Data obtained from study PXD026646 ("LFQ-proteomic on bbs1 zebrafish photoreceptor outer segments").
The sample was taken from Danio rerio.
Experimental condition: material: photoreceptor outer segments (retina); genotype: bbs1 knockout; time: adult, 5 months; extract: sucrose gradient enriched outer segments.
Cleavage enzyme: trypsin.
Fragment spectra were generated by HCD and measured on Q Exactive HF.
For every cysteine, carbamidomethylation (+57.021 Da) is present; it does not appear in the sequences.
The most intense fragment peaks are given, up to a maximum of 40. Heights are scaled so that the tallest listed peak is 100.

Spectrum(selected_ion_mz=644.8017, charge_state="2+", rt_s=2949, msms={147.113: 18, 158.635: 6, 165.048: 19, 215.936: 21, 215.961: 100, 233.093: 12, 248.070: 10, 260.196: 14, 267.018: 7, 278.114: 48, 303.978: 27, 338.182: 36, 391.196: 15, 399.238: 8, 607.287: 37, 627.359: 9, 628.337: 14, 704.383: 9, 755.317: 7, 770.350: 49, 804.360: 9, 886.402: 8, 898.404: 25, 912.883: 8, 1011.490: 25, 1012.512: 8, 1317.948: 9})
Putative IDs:
  YNLQYGPDYR 99%
Mods: none
Mass error: +0.3 ppm
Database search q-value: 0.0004
Peak annotations: b2+ (278.114); y2+ (338.182); b3+ (391.196); y5+ (607.287); y6+ (770.350); y7+ (898.404); y8+ (1011.490)